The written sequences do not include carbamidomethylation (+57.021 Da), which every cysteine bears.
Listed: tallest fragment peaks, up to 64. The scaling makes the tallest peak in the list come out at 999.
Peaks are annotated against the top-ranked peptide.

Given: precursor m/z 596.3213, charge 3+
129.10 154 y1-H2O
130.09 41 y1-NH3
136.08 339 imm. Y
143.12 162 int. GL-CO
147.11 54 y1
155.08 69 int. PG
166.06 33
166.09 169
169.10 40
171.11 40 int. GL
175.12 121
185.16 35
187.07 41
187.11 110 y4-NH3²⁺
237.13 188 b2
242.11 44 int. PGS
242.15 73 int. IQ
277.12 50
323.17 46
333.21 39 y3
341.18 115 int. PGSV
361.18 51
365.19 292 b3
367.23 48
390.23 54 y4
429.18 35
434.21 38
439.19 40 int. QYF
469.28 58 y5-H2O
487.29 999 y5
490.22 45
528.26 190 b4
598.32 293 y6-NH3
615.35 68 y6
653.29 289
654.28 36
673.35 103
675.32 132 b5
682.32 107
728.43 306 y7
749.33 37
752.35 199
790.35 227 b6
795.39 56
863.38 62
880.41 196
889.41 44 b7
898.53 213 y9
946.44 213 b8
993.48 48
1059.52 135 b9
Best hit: VHQYFN[+0.9840]VGLIQPGSVK (confidence 0.99)
Elemental formula: C83H127N21O23
Calculated mass: 1785.9414 Da
Intensity explained: 71%
Backbone bonds with an ion: 13 of 15
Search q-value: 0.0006
Precursor neutral mass: 1785.942 Da

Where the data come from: Protein cleavage by trypsin. The measurements were made on Q Exactive Plus.